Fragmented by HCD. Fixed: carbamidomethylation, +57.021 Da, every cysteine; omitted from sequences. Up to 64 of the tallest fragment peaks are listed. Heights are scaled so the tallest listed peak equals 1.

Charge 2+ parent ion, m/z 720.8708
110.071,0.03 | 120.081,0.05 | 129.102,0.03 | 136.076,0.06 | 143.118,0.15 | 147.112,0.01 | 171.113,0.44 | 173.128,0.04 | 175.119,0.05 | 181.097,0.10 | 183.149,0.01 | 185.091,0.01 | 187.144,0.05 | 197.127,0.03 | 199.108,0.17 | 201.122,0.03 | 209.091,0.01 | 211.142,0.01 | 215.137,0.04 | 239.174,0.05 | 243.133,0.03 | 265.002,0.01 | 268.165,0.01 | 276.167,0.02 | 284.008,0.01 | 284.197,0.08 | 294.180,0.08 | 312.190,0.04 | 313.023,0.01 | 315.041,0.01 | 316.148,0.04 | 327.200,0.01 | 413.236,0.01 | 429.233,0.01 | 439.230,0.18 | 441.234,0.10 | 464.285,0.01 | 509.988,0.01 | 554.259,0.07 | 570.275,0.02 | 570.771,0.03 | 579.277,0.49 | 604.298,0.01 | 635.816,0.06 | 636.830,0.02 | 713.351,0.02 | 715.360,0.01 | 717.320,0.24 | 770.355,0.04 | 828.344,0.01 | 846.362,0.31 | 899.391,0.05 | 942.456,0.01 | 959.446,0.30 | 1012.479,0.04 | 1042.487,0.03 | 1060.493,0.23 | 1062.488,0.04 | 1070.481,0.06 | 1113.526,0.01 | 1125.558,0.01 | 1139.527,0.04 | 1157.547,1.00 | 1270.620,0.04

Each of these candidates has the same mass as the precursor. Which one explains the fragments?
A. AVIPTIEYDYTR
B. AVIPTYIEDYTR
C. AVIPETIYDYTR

AVIPTIEYDYTR, candidate A. Per candidate, the matched b and y ions number 14 for A, 12 for B and 12 for C.

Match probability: 0.99
Matched peaks: imm(Y) (136.076) | a2+ (143.118) | b2+ (171.113) | y1+ (175.119) | int PT-H2O (181.097) | int IP-CO (183.149) | int TI-CO (187.144) | int TI-H2O (197.127) | int PT (199.108) | int IP (211.142) | int TI (215.137) | int IE (243.133) | y2+ (276.167) | b3+ (284.197) | int IPT-H2O (294.180) | int IPT (312.190) | y3+ (439.230) | int PTIE (441.234) | b5-H2O+ (464.285) | y4+ (554.259) | y9-H2O++ (570.275) | y9++ (579.277) | int PTIEY (604.298) | y10++ (635.816) | y5+ (717.320) | y6+ (846.362) | y7+ (959.446) | y8-H2O+ (1042.487) | y8+ (1060.493) | y9-H2O+ (1139.527) | y9+ (1157.547) | y10+ (1270.620)